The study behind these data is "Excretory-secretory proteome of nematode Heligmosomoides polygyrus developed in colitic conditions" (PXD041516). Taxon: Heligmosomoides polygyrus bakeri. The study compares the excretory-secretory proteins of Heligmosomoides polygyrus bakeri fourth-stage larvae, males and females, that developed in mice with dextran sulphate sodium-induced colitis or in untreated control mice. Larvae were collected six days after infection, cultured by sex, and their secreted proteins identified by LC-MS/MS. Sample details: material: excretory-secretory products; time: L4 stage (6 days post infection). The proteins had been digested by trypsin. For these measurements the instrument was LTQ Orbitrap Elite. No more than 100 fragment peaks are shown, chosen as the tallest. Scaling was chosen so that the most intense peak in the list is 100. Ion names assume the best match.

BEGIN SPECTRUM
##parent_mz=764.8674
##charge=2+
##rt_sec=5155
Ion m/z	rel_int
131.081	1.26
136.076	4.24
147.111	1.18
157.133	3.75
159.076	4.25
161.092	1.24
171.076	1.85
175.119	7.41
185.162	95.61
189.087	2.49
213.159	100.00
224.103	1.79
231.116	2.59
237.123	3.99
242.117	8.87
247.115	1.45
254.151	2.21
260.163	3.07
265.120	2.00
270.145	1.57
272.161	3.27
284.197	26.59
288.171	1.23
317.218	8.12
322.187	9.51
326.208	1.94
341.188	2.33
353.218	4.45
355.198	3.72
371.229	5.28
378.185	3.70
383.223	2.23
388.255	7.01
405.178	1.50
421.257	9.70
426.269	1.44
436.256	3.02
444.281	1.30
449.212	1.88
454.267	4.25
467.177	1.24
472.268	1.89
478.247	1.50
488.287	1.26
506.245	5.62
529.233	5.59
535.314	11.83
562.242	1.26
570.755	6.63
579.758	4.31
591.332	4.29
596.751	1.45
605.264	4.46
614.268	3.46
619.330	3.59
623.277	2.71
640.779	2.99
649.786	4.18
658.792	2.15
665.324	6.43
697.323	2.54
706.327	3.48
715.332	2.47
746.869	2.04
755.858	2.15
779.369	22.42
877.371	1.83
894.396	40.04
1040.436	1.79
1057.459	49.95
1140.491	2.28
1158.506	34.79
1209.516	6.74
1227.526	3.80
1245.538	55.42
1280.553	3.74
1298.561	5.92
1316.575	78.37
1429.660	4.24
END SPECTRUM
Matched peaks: 131.081 (int(AS-CO)), 136.076 (imm. Y), 159.076 (int(AS)), 161.092 (int(ST-CO)), 171.076 (int(ST-H2O)), 175.119 (y1+), 185.162 (a2+), 189.087 (int(ST)), 213.159 (b2+), 237.123 (int(TY-CO)), 254.151 (int(LAS-H2O)), 265.120 (int(TY)), 272.161 (int(LAS)), 284.197 (b3+), 322.187 (y2+), 353.218 (b4-H2O+), 371.229 (b4+), 421.257 (y3+), 454.267 (b5-H2O+), 467.177 (int(STYD)), 529.233 (y8++), 570.755 (y9-H2O++), 579.758 (y9++), 614.268 (y10-H2O++), 623.277 (y10++), 649.786 (y11-H2O++), 658.792 (y11++), 665.324 (y5+), 706.327 (y12-H2O++), 715.332 (y12++), 755.858 (prec-H2O++), 779.369 (y6+), 877.371 (y7-NH3+), 894.396 (y7+), 1040.436 (y8-NH3+), 1057.459 (y8+), 1140.491 (y9-H2O+), 1158.506 (y9+), 1227.526 (y10-H2O+), 1245.538 (y10+), 1298.561 (y11-H2O+), 1316.575 (y11+), 1429.660 (y12+)
Interpretation: VLASTYDNEDVFR, almost certain, 99%
PTMs: none
Monoisotopic mass: 1527.7205 Da
Precursor error: -0.2 ppm
Bond coverage: 11 of 12
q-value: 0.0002
Observed mass: 1527.720 Da
Cleavage: one end was not made by the enzyme
Residues whose order the peaks leave open: E9-D10